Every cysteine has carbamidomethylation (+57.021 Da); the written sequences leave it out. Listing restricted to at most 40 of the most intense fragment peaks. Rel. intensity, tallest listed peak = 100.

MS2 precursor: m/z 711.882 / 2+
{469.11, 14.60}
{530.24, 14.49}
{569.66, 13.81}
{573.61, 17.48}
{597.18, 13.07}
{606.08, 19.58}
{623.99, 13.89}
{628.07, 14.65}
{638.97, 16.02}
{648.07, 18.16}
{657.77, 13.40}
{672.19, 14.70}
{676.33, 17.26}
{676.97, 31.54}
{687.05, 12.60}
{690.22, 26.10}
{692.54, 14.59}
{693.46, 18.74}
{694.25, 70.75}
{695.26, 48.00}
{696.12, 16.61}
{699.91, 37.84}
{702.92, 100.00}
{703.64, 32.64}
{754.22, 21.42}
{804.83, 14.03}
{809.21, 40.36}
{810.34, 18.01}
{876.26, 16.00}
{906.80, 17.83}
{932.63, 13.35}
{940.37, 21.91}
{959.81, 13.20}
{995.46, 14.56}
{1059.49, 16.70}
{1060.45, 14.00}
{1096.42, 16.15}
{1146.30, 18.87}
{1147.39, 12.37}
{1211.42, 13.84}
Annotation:
809.21,y7
995.46,y8
1096.42,y9
606.08,y10 2+
702.92,prec-H2O 2+
810.34,y7 isotope
Candidates:
1. VLNTWVSMFGLR: good, 90%
PTMs: none
Elemental formula: C66H103N17O16S
Calculated monoisotopic mass: 1421.7489 Da
Explained intensity: 23%
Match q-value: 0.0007
Taxon: Ceratopteris richardii
Neutral mass: 1421.749 Da

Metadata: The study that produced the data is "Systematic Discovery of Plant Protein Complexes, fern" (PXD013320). The sample under study is from Ceratopteris richardii. Sample conditions: run type: fraction series; material: frond extract; extract: native extract, size exclusion chromatography. The protein sample was treated with trypsin for digestion. Source instrument: Orbitrap Fusion. Expect fragment mass errors of up to 0.5 m/z.